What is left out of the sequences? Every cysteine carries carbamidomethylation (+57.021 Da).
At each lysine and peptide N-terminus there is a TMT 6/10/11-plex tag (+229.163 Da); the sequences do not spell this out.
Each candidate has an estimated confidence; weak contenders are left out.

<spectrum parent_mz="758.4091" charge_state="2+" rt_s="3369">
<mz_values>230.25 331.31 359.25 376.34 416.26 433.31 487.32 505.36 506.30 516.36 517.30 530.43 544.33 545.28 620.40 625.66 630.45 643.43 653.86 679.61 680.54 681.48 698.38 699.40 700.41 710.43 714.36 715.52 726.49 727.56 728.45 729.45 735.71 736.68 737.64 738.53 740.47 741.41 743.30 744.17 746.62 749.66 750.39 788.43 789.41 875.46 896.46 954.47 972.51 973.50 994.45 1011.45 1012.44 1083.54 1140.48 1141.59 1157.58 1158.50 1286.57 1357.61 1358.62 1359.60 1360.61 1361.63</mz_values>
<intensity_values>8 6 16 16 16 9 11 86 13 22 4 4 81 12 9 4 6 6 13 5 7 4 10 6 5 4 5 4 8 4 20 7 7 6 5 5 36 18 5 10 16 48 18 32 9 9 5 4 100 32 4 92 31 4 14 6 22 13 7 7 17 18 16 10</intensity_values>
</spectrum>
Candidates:
#1 EGQPSPADEK: confident, 99%
Modified residues: only the fixed ones; Elemental formula: C59[13C]8H108N14[15N]2O23; Calculated monoisotopic mass: 1514.7982 Da; Explained intensity: 71%; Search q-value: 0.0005; Species: Homo sapiens; Measured neutral mass: 1514.804 Da; Stretches of unproven order: P6-A7
Fragment assignments: a1 = 331.31, b1 = 359.25, y1 = 376.34, b2 = 416.26, y2 = 505.36, y2 iso1 = 506.30, a3 = 516.36, b3 = 544.33, b3 iso1 = 545.28, y3 = 620.40, b5-H2O = 710.43, b5 = 728.45, b5 iso1 = 729.45, p-H2O 2+ = 749.66, p-NH3 2+ = 750.39, y5 = 788.43, y5 iso1 = 789.41, y6 = 875.46, b7 = 896.46, y7-H2O = 954.47, y7 = 972.51, y7 iso1 = 973.50, b8-NH3 = 994.45, b8 = 1011.45, b8 iso1 = 1012.44, y8-NH3 = 1083.54, b9 = 1140.48, b9 iso1 = 1141.59, y9 = 1157.58, y9 iso1 = 1158.50

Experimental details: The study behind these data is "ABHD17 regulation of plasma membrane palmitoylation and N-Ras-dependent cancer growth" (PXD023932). Species: Homo sapiens. Sample details: strain: OCI-AML3; material: cells. Protein cleavage by trypsin. Fragmented by CID. Fragment tolerance: 0.5 m/z.